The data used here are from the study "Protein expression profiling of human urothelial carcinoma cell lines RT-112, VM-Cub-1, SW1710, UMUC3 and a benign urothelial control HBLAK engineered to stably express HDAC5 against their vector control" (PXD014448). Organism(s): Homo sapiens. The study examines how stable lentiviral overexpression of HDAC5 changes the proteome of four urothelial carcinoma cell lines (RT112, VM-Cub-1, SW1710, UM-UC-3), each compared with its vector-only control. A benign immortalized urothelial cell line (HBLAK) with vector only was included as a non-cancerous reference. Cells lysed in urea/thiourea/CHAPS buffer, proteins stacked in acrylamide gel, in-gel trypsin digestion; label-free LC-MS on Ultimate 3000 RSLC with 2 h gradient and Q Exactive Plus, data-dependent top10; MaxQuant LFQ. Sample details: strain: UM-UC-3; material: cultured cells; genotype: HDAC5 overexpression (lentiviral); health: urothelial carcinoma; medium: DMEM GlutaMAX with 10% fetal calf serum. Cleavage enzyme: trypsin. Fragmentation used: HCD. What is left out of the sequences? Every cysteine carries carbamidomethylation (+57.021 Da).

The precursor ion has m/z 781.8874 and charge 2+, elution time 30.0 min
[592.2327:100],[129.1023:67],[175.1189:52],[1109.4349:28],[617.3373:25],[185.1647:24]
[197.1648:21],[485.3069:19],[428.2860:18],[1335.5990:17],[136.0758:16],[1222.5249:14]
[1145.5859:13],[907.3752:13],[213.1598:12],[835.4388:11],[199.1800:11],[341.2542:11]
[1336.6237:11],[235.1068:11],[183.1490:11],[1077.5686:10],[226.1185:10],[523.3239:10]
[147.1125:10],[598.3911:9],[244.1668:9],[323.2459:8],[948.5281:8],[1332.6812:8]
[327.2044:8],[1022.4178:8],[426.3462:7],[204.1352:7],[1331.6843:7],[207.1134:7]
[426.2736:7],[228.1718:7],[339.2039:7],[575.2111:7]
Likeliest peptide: KVLISDSLDPCCR, probability 99%
Molecular formula: C64H111N19O22S2; Calculated mass: 1561.7592 Da; Mass error: +0.6 ppm; Intensity explained: 44%; Backbone bonds with an ion: 6 of 12; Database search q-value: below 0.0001; Protein match: D-3-phosphoglycerate dehydrogenase (PHGDH, O43175)
Peak identities:
y(1): 175.1189
internal VL-28: 185.1647
internal VL: 213.1598
b(2): 228.1718
b(3)-18: 323.2459
b(3): 341.2542
y(4)-17: 575.2111
y(4): 592.2327
y(7): 907.3752
y(9): 1109.4349
y(10): 1222.5249
y(11): 1335.5990